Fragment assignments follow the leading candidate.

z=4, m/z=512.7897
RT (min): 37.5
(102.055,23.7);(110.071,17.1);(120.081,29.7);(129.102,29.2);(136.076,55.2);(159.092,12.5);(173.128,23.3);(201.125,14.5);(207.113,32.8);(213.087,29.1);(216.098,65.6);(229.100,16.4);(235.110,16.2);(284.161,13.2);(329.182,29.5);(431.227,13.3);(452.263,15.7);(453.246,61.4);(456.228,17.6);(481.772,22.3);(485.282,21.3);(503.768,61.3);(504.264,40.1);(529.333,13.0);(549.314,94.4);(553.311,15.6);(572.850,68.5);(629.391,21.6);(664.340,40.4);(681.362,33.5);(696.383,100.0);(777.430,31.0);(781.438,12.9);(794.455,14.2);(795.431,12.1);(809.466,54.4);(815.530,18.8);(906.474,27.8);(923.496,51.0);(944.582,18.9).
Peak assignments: {"y7": 815.530, "y8": 944.582, "y9++": 529.333, "y10++": 572.850, "y11++": 629.391, "b2": 235.110, "y1-H2O": 129.102, "a2": 207.113, "Imm-E": 102.055, "Imm-Y": 136.076}
Likeliest peptide: YAPMLNTLSLEGLLKEKK (confidence 90%)
Modified residues: none
Calculated monoisotopic mass: 2047.1387 Da
Error: -4.4 ppm
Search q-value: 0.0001
Protein match: Tetratricopeptide TPR_2 repeat protein (Amuc_0544, B2UP12)
Protein positions: 412-429
Organism: Akkermansia muciniphila
Neutral mass: 2047.130 Da
Order not shown by the fragments: Y1-A2, P3-T7, G12-K18
Apparently also in the isolation window: TNLFGAVFR, charge 2, m/z 512.78; its peaks: b2 216.098, b3 329.182, y5 549.314, y6 696.383, y7 809.466

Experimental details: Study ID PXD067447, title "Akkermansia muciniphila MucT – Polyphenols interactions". Derived from Akkermansia muciniphila ATCC BAA-835. Conditions of this sample: strain: MucT (ATCC BAA-835); material: cells; medium: basal medium; treatment: vehicle control; time: 12 h. The protease here was trypsin. MS instrument: Orbitrap Exploris 480 | fragmentation: HCD.